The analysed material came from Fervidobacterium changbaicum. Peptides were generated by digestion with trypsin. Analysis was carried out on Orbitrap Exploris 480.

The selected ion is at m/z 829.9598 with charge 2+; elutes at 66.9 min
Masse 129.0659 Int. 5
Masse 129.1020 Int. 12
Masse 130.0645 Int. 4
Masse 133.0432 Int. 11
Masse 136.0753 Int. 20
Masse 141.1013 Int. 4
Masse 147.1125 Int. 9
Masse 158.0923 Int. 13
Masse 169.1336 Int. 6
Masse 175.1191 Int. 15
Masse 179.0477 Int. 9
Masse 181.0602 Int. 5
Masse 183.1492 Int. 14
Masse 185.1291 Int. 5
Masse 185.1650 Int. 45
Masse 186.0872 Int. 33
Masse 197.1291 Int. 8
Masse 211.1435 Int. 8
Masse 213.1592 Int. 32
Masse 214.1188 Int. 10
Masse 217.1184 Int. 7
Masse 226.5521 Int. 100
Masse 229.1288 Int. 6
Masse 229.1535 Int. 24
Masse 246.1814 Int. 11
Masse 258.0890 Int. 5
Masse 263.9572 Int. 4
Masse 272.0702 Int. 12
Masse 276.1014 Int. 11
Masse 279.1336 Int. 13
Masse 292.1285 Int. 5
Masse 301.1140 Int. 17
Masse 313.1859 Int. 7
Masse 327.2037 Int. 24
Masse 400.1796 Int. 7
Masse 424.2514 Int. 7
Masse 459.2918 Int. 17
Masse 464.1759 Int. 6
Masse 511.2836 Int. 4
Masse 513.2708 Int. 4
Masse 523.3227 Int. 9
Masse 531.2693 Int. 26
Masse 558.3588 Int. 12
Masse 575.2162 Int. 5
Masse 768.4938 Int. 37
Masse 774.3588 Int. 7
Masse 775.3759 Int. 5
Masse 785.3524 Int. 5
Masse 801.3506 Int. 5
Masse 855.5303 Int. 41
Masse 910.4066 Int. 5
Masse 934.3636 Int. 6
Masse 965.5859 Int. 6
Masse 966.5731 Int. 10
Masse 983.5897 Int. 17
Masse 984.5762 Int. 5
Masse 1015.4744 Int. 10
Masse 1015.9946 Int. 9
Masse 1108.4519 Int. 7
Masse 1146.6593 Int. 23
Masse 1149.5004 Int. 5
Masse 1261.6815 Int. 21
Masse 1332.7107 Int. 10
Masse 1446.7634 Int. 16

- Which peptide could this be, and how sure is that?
  IVNADYQSPIVNVVK (0.99)

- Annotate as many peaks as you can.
  y1-H2O: 129.1020
immonium Y: 136.0753
y1: 147.1125
internal NA-CO: 158.0923
internal PI-CO: 183.1492
a2: 185.1650
internal NA: 186.0872
internal PI: 211.1435
b2: 213.1592
internal VN: 214.1188
y2-NH3: 229.1535
y2: 246.1814
internal YQ: 292.1285
internal NAD: 301.1140
internal VNV: 313.1859
b3: 327.2037
internal VNAD: 400.1796
y4: 459.2918
internal NADY: 464.1759
b5: 513.2708
internal PIVNV: 523.3227
y5: 558.3588
y7: 768.4938
y8: 855.5303
y9-H2O: 965.5859
y9-NH3: 966.5731
y9: 983.5897
y10: 1146.6593
y11: 1261.6815
y12: 1332.7107
y13: 1446.7634

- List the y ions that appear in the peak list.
  y1, y2, y4, y5, y7, y8, y9, y10, y11, y12 and y13.

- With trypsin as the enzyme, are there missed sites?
  No.

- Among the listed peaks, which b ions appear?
  b2, b3 and b5.

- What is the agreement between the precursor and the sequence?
  Error +0.7 ppm vs. calculated m/z 829.9592.